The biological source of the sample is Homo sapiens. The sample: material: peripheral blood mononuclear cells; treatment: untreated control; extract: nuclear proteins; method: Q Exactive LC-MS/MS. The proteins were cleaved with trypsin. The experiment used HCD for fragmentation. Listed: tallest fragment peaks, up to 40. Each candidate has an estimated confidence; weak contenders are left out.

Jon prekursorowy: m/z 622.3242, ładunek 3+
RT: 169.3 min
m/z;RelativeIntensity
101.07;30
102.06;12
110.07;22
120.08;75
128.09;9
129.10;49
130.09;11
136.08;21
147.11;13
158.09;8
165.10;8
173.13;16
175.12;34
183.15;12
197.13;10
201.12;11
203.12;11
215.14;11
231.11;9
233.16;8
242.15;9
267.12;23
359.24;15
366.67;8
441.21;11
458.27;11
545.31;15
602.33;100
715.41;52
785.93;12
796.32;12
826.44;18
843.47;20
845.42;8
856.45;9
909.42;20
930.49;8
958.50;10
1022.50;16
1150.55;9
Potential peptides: {"M[Oxidation]FTERDLLQLGGELAR": "secure"}
PTMs: oxidation on M1
Molecular formula: C80H133N23O26S
Precursor error: -0.3 ppm
Share of listed intensity explained: 65%
Organism: Homo sapiens
Precursor neutral mass: 1863.951 Da
Stretches of unproven order: M1-F2, T3-D6, G12-E13, L14-A15
Ions assigned: [(101.07, "Imm-Q"), (102.06, "Imm-E"), (120.08, "Imm-F"), (158.09, "y1-NH3"), (175.12, "y1"), (231.11, "b2-CH4SO"), (242.15, "int LQ"), (267.12, "a2"), (359.24, "y3"), (545.31, "y5"), (602.33, "y6"), (715.41, "y7"), (785.93, "y14++"), (796.32, "b6"), (826.44, "y8-NH3"), (843.47, "y8"), (909.42, "b7"), (958.50, "b8-CH4SO"), (1022.50, "b8"), (1150.55, "b9")]